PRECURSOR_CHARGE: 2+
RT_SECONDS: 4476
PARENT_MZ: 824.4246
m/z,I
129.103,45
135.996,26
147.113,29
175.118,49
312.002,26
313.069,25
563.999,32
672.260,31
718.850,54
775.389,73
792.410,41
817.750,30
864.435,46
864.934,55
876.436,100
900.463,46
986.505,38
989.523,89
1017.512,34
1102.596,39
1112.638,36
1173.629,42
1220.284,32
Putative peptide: MNQTALITGASGGIGEK
Conf.: very likely
Runners-up: none
Modified residues: none
Chemical formula: C68H118N20O25S
Measured neutral mass: 1646.835 Da
Residues the ladder does not order: M1-T4, G9-E16
Explained peaks:
ion	m/z
y1-H2O	129.103
y1	147.113
y9	775.389
y10	876.436
y11	989.523
y12	1102.596
y13	1173.629

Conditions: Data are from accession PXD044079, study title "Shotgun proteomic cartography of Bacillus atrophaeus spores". The sample was taken from Bacillus atrophaeus ATCC 9372. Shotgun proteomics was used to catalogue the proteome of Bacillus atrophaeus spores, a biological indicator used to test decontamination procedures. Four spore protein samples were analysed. Protease used: trypsin. MS instrument: Q Exactive HF.